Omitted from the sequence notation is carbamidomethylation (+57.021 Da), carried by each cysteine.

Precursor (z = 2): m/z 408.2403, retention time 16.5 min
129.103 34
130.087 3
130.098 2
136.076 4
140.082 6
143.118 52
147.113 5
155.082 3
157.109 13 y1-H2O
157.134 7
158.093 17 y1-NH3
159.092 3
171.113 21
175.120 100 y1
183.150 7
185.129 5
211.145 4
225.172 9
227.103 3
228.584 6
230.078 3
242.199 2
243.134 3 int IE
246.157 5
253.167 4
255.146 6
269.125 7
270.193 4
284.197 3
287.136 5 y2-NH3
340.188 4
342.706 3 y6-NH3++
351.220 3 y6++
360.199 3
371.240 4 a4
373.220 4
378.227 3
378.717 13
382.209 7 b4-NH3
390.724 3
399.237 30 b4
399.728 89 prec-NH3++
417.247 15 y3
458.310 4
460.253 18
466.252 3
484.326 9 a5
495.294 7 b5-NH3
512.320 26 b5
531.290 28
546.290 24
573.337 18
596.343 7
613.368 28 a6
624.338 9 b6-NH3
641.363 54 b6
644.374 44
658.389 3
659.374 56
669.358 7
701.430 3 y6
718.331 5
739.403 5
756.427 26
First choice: NGVKIER, low, 55% or something else, low, 45%
Precursor neutral mass: 814.466 Da

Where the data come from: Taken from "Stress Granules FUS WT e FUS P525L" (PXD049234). This one is from Homo sapiens. Experimental condition: material: stress granule immunoprecipitate; genotype: FUS wild type; treatment: anti-GFP pull-down (GFP-G3BP1); stress: sodium arsenite 0.5 mM. For digestion, trypsin was used. The peptide ions were fragmented by HCD; the mass spectrometer was Orbitrap Exploris 480.